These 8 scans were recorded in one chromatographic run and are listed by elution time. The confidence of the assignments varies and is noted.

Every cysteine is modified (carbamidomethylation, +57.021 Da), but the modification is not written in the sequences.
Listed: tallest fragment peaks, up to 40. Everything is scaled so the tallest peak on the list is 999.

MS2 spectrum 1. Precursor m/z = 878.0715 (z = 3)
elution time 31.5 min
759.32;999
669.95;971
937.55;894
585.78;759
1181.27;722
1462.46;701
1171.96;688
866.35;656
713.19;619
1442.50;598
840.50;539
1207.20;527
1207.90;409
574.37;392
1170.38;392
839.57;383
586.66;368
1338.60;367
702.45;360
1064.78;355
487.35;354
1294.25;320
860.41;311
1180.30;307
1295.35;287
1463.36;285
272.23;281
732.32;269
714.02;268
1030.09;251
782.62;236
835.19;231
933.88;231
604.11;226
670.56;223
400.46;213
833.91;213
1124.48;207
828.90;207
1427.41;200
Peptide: (+42.01)-ASGS(+79.97)AGKPTGEAASPAPGSAVGGASSQPR
Conf.: 0.35
Close rivals: (+42.01)-AS(+79.97)GSAGKPTGEAASPAPGSAVGGASSQPR (0.30); (+42.01)-ASGSAGKPTGEAAS(+79.97)PAPGSAVGGASSQPR (0.15); (+42.01)-ASGSAGKPT(+79.97)GEAASPAPGSAVGGASSQPR (0.10)
The peaks do not settle the modification site.
Protein's organism: Mus musculus
Marked peaks (first sequence):
759.32;999 = y8
669.95;971 = y15++
937.55;894 = b21++
585.78;759 = y13++
1181.27;722 = b27++
1462.46;701 = b16
1171.96;688 = b27-H2O++
866.35;656 = unassigned
713.19;619 = y16++ or y24+++
1442.50;598 = unassigned
840.50;539 = unassigned
1207.20;527 = unassigned
1207.90;409 = unassigned
574.37;392 = y5
1170.38;392 = y13
839.57;383 = unassigned
586.66;368 = unassigned
1338.60;367 = y15
702.45;360 = y7
1064.78;355 = unassigned
487.35;354 = y4
1294.25;320 = unassigned
860.41;311 = unassigned
1180.30;307 = unassigned
1295.35;287 = unassigned
1463.36;285 = b16 iso1
272.23;281 = y2
732.32;269 = unassigned
714.02;268 = unassigned
1030.09;251 = b24++
782.62;236 = unassigned
835.19;231 = unassigned
933.88;231 = unassigned
604.11;226 = b13++
670.56;223 = unassigned
400.46;213 = y3
833.91;213 = unassigned
1124.48;207 = unassigned
828.90;207 = unassigned
1427.41;200 = unassigned

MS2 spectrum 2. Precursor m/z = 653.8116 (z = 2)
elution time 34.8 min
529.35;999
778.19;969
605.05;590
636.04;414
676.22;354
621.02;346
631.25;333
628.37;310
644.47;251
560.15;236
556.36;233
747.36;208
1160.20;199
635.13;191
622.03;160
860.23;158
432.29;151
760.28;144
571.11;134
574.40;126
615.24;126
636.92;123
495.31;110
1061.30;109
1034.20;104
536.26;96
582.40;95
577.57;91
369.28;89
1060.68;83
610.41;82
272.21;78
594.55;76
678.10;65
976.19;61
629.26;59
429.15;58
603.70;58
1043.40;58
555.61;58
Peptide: (+42.01)-TSSEIAM(+15.99)PGEVK
Conf.: 0.99
PTMs: acetylation on the N-terminus and oxidation on M7
Calculated mass: 1305.6122 Da
Precursor error: -2.7 ppm
Marked peaks:
529.35;999 = y5
778.19;969 = b7
605.05;590 = unassigned
636.04;414 = unassigned
676.22;354 = y6
621.02;346 = unassigned
631.25;333 = b6
628.37;310 = unassigned
644.47;251 = precursor-H2O++
560.15;236 = b5
556.36;233 = unassigned
747.36;208 = y7
1160.20;199 = b11
635.13;191 = unassigned
622.03;160 = unassigned
860.23;158 = y8
432.29;151 = y4
760.28;144 = b7-H2O
571.11;134 = unassigned
574.40;126 = unassigned
615.24;126 = unassigned
636.92;123 = unassigned
495.31;110 = y9++
1061.30;109 = b10
1034.20;104 = unassigned
536.26;96 = unassigned
582.40;95 = y11++
577.57;91 = unassigned
369.28;89 = unassigned
1060.68;83 = unassigned
610.41;82 = unassigned
272.21;78 = unassigned
594.55;76 = unassigned
678.10;65 = unassigned
976.19;61 = unassigned
629.26;59 = unassigned
429.15;58 = b4-H2O
603.70;58 = unassigned
1043.40;58 = b10-H2O
555.61;58 = unassigned

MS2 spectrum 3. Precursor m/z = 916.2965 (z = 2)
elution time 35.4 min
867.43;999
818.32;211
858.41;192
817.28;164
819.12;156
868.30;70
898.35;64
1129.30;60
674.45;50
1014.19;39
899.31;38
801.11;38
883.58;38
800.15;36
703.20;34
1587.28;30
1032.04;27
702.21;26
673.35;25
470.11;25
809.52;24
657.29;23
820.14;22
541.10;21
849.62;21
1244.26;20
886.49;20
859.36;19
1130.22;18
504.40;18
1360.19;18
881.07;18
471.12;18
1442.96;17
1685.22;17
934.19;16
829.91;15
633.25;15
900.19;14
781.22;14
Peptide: SS(+79.97)MSDDDVDS(+79.97)EDELK
Conf.: 0.40
Close rivals: S(+79.97)SMSDDDVDS(+79.97)EDELK (0.40); SSMS(+79.97)DDDVDS(+79.97)EDELK (0.15)
The peaks do not settle the modification site.
Protein's organism: Mus musculus
Marked peaks (first sequence):
867.43;999 = precursor-H3PO4++
818.32;211 = b7
858.41;192 = unassigned
817.28;164 = y7-H3PO4
819.12;156 = unassigned
868.30;70 = unassigned
898.35;64 = y7-NH3
1129.30;60 = y9
674.45;50 = unassigned
1014.19;39 = unassigned
899.31;38 = unassigned
801.11;38 = b7-NH3
883.58;38 = unassigned
800.15;36 = unassigned
703.20;34 = b6
1587.28;30 = b14-H3PO4
1032.04;27 = b9
702.21;26 = y6-H3PO4
673.35;25 = unassigned
470.11;25 = unassigned
809.52;24 = unassigned
657.29;23 = unassigned
820.14;22 = unassigned
541.10;21 = unassigned
849.62;21 = unassigned
1244.26;20 = y10
886.49;20 = unassigned
859.36;19 = unassigned
1130.22;18 = y9 iso1
504.40;18 = unassigned
1360.19;18 = unassigned
881.07;18 = unassigned
471.12;18 = unassigned
1442.96;17 = unassigned
1685.22;17 = unassigned
934.19;16 = b9-H3PO4
829.91;15 = unassigned
633.25;15 = y5
900.19;14 = unassigned
781.22;14 = unassigned

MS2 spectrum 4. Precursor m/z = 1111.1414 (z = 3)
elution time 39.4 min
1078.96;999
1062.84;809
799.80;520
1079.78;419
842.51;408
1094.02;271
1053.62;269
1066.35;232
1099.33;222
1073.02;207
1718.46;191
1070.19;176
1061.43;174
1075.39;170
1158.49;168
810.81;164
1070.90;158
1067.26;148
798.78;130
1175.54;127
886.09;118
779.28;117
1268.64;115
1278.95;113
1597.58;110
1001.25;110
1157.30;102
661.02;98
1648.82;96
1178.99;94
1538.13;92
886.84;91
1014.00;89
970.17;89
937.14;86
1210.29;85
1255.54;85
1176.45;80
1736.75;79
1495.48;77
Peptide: (+42.01)-ALVTVQRS(+79.97)PTPSTTSSPCASEADSGEEECR
Conf.: 0.70
Close rivals: (+42.01)-ALVT(+79.97)VQRSPTPSTTSSPCASEADSGEEECR (0.10); (+42.01)-ALVTVQRSPT(+79.97)PSTTSSPCASEADSGEEECR (0.05)
The peaks do not settle the modification site.
Protein's organism: Mus musculus
Marked peaks (first sequence):
1078.96;999 = unassigned
1062.84;809 = unassigned
799.80;520 = unassigned
1079.78;419 = unassigned
842.51;408 = y15++
1094.02;271 = unassigned
1053.62;269 = unassigned
1066.35;232 = unassigned
1099.33;222 = unassigned
1073.02;207 = unassigned
1718.46;191 = unassigned
1070.19;176 = y20-H2O++
1061.43;174 = unassigned
1075.39;170 = unassigned
1158.49;168 = b10-NH3
810.81;164 = unassigned
1070.90;158 = unassigned
1067.26;148 = unassigned
798.78;130 = y14++
1175.54;127 = b10
886.09;118 = y16++
779.28;117 = y6
1268.64;115 = y11
1278.95;113 = unassigned
1597.58;110 = unassigned
1001.25;110 = unassigned
1157.30;102 = unassigned
661.02;98 = unassigned
1648.82;96 = b15
1178.99;94 = unassigned
1538.13;92 = unassigned
886.84;91 = unassigned
1014.00;89 = unassigned
970.17;89 = unassigned
937.14;86 = unassigned
1210.29;85 = unassigned
1255.54;85 = b11-NH3
1176.45;80 = b10 iso1
1736.75;79 = unassigned
1495.48;77 = y27-NH3++

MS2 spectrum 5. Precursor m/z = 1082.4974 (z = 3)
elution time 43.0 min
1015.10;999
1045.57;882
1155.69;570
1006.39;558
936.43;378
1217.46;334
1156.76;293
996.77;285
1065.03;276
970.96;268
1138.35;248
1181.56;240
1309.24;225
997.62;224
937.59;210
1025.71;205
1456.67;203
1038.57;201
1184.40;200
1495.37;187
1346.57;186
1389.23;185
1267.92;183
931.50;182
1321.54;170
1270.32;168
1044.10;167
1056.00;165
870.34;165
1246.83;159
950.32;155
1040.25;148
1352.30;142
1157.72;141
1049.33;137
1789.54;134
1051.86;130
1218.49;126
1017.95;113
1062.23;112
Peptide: ESEPTPAASNTAPMDTTGAQAPALPTPST(+79.97)PEK
Conf.: 0.50
Close rivals: ESEPTPAASNTAPMDTTGAQAPALPT(+79.97)PSTPEK (0.25); ESEPTPAASNTAPMDTTGAQAPALPTPS(+79.97)TPEK (0.15)
The peaks do not settle the modification site.
Protein's organism: Mus musculus
Marked peaks (first sequence):
1015.10;999 = b21++
1045.57;882 = y20++
1155.69;570 = b24++
1006.39;558 = b21-H2O++
936.43;378 = y8
1217.46;334 = y11
1156.76;293 = unassigned
996.77;285 = y20-H3PO4++ or y19++
1065.03;276 = unassigned
970.96;268 = unassigned
1138.35;248 = unassigned
1181.56;240 = unassigned
1309.24;225 = unassigned
997.62;224 = unassigned
937.59;210 = y8 iso1
1025.71;205 = unassigned
1456.67;203 = unassigned
1038.57;201 = unassigned
1184.40;200 = unassigned
1495.37;187 = unassigned
1346.57;186 = b28++
1389.23;185 = unassigned
1267.92;183 = y25++
931.50;182 = y18++
1321.54;170 = unassigned
1270.32;168 = unassigned
1044.10;167 = unassigned
1056.00;165 = unassigned
870.34;165 = b9
1246.83;159 = unassigned
950.32;155 = unassigned
1040.25;148 = unassigned
1352.30;142 = unassigned
1157.72;141 = unassigned
1049.33;137 = y9
1789.54;134 = unassigned
1051.86;130 = unassigned
1218.49;126 = y11 iso1
1017.95;113 = unassigned
1062.23;112 = unassigned

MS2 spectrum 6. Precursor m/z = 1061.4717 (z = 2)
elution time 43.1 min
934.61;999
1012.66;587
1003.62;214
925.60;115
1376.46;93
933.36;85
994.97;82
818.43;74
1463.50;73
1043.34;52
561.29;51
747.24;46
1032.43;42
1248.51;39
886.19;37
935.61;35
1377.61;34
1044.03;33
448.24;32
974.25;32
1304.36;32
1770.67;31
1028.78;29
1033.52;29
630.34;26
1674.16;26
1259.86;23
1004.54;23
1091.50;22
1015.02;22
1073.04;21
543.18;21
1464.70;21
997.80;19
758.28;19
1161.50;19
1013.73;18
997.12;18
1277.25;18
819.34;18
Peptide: S(+79.97)SPPPLSGASEVDAGELGSER
Conf.: 0.50
Close rivals: SS(+79.97)PPPLSGASEVDAGELGSER (0.45)
The peaks do not settle the modification site.
Protein's organism: Mus musculus
Marked peaks (first sequence):
934.61;999 = y19++
1012.66;587 = precursor-H3PO4++
1003.62;214 = unassigned
925.60;115 = y19-H2O++
1376.46;93 = y14
933.36;85 = y9
994.97;82 = unassigned
818.43;74 = y8
1463.50;73 = unassigned
1043.34;52 = unassigned
561.29;51 = unassigned
747.24;46 = y7
1032.43;42 = y10
1248.51;39 = y12
886.19;37 = y18++
935.61;35 = unassigned
1377.61;34 = y14 iso1
1044.03;33 = unassigned
448.24;32 = unassigned
974.25;32 = unassigned
1304.36;32 = b13
1770.67;31 = y18
1028.78;29 = unassigned
1033.52;29 = y10 iso1
630.34;26 = unassigned
1674.16;26 = unassigned
1259.86;23 = unassigned
1004.54;23 = unassigned
1091.50;22 = b12-H3PO4
1015.02;22 = unassigned
1073.04;21 = unassigned
543.18;21 = y5-H2O
1464.70;21 = unassigned
997.80;19 = unassigned
758.28;19 = unassigned
1161.50;19 = unassigned
1013.73;18 = unassigned
997.12;18 = unassigned
1277.25;18 = unassigned
819.34;18 = y8 iso1

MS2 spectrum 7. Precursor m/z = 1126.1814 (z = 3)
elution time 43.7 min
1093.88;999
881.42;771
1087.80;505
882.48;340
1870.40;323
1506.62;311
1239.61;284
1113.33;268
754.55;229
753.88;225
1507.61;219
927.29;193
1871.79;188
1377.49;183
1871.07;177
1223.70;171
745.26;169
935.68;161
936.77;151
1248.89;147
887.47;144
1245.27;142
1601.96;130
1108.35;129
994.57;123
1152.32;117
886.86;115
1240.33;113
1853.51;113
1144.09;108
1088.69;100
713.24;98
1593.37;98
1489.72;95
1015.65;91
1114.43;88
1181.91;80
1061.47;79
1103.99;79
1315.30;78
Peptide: (+42.01)-ATKNS(+79.97)PS(+79.97)PKPMGTAQGDPGEAGTLPAPEAAGIR
Conf.: 0.70
Close rivals: (+42.01)-AT(+79.97)KNS(+79.97)PSPKPMGTAQGDPGEAGTLPAPEAAGIR (0.10); (+42.01)-AT(+79.97)KNSPS(+79.97)PKPMGTAQGDPGEAGTLPAPEAAGIR (0.10)
The peaks do not settle the modification site.
Protein's organism: Mus musculus
Marked peaks (first sequence):
1093.88;999 = precursor-H3PO4+++
881.42;771 = y9
1087.80;505 = unassigned
882.48;340 = y9 iso1
1870.40;323 = b17
1506.62;311 = y16
1239.61;284 = b24-H2O++
1113.33;268 = b9
754.55;229 = unassigned
753.88;225 = y16++
1507.61;219 = y16 iso1
927.29;193 = b17-NH3++ or b17-H2O++
1871.79;188 = unassigned
1377.49;183 = y28++
1871.07;177 = unassigned
1223.70;171 = y13
745.26;169 = unassigned
935.68;161 = b18-H3PO4++ or b17++
936.77;151 = unassigned
1248.89;147 = b24++
887.47;144 = unassigned
1245.27;142 = y26++
1601.96;130 = b32++
1108.35;129 = unassigned
994.57;123 = y10
1152.32;117 = unassigned
886.86;115 = b17-H3PO4++
1240.33;113 = unassigned
1853.51;113 = unassigned
1144.09;108 = unassigned
1088.69;100 = unassigned
713.24;98 = y7
1593.37;98 = unassigned
1489.72;95 = y16-NH3
1015.65;91 = unassigned
1114.43;88 = b9 iso1
1181.91;80 = unassigned
1061.47;79 = unassigned
1103.99;79 = b21-H2O++
1315.30;78 = unassigned

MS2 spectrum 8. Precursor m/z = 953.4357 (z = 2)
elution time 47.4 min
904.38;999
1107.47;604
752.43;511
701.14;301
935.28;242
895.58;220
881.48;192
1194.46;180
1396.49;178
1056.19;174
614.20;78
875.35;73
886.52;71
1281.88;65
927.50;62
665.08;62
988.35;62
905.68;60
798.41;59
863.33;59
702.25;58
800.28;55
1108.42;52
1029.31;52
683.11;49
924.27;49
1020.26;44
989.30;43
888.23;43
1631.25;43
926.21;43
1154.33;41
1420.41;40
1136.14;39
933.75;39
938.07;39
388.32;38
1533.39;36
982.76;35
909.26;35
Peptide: GVS(+79.97)WDSSPEEPGPLLQK
Conf.: 0.95
PTMs: phosphorylation on S3
Calculated mass: 1904.8557 Da
Precursor error: +0.6 ppm
Protein's organism: Mus musculus
Marked peaks:
904.38;999 = precursor-H3PO4++
1107.47;604 = y10
752.43;511 = y7
701.14;301 = b7-H3PO4
935.28;242 = unassigned
895.58;220 = unassigned
881.48;192 = y8
1194.46;180 = y11
1396.49;178 = y13
1056.19;174 = b10-H3PO4
614.20;78 = b6-H3PO4
875.35;73 = y15++
886.52;71 = unassigned
1281.88;65 = unassigned
927.50;62 = b9-H3PO4
665.08;62 = unassigned
988.35;62 = unassigned
905.68;60 = unassigned
798.41;59 = b8-H3PO4
863.33;59 = y8-H2O
702.25;58 = b7-H3PO4 iso1
800.28;55 = unassigned
1108.42;52 = y10 iso1
1029.31;52 = unassigned
683.11;49 = unassigned
924.27;49 = unassigned
1020.26;44 = unassigned
989.30;43 = unassigned
888.23;43 = unassigned
1631.25;43 = unassigned
926.21;43 = unassigned
1154.33;41 = b10
1420.41;40 = b14-H3PO4
1136.14;39 = b10-H2O
933.75;39 = unassigned
938.07;39 = unassigned
388.32;38 = y3
1533.39;36 = unassigned
982.76;35 = unassigned
909.26;35 = unassigned

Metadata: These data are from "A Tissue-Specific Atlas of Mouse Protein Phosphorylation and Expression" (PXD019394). Sample species: Mus musculus. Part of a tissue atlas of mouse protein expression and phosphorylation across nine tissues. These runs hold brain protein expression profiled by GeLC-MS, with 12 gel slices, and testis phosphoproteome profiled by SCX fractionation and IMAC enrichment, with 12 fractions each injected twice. Conditions of this sample: run type: fraction series; material: testis; extract: phosphopeptides, SCX-IMAC enrichment; fraction: 3. The digesting enzyme was trypsin. MS instrument: LTQ Orbitrap | fragmentation: CID. Fragment tolerance: 0.5 m/z.